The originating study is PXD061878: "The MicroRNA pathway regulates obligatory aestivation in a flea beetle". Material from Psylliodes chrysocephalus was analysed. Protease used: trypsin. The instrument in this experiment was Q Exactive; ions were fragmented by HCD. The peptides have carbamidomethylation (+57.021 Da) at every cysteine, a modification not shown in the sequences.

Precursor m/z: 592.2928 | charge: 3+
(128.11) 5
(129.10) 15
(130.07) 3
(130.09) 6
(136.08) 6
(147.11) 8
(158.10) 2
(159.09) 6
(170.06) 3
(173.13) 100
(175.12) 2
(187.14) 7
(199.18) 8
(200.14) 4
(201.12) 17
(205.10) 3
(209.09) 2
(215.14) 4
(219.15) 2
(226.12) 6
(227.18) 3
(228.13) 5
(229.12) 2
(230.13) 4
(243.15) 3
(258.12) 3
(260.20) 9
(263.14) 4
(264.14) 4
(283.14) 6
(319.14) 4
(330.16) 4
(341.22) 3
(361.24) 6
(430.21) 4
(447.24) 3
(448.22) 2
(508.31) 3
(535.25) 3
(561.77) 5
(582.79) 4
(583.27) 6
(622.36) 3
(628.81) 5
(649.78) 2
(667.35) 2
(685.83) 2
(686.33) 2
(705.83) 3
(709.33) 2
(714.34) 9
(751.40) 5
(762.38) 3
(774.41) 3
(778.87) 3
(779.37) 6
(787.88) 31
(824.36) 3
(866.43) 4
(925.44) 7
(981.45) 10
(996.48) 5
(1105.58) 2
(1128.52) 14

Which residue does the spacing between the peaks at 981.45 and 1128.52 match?
The gap amounts to 147.07; the matching residue is phenylalanine (F) at residue mass 147.07.

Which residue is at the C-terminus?
K, that is, lysine.

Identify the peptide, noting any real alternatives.
SIFGNKFDDENFTLK [99%]

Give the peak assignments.
mz,ion
129.10,y1-H2O
130.09,y1-NH3
147.11,y1
173.13,a2
187.14,internal TL-CO
201.12,b2
205.10,internal FG
215.14,internal TL
243.15,internal NK
260.20,y2
319.14,internal FGN
361.24,y3
508.31,y4
622.36,y5
628.81,y10(2+)
685.83,y11(2+)
686.33,y11(2+) 13C
705.83,y12-NH3(2+)
714.34,y12(2+)
751.40,y6
778.87,y13-H2O(2+)
779.37,y13-NH3(2+)
787.88,y13(2+)
866.43,y7
981.45,y8
1128.52,y9